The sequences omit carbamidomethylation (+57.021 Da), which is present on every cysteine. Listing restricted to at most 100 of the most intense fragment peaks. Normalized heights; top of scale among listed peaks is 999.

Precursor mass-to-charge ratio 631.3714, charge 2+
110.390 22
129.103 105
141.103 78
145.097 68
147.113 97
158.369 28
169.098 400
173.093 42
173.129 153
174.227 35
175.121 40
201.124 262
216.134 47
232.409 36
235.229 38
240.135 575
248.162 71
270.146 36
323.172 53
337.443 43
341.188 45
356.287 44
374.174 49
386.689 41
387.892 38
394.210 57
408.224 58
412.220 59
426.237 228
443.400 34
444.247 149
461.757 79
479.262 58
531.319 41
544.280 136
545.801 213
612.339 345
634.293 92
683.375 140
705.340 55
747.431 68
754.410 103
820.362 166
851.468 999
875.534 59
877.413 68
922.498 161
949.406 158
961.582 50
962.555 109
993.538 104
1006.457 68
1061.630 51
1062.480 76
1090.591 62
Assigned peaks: 147.113 = y1 | 248.162 = y2 | 747.431 = y7 | 875.534 = y8 | 962.555 = y9 | 1061.630 = y10 | 531.319 = y10²⁺ | 201.124 = b2 | 129.103 = y1-H2O | 173.129 = a2
Possible peptides: {"SLVSKGTLVQ[+0.9840]TK": "80%"}
Precursor neutral mass: 1260.728 Da

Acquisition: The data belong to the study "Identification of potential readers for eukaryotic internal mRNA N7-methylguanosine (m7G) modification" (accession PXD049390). Origin (species): Homo sapiens. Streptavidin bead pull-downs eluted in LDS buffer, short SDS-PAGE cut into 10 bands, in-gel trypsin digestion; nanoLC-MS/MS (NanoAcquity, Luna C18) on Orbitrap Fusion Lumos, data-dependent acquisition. The sample: strain: HepG2; material: cell lysate; extract: biotinylated RNA probe streptavidin pull-down; fraction: gel band 07. Peptides were generated by digestion with trypsin. Instrument = Orbitrap Fusion Lumos.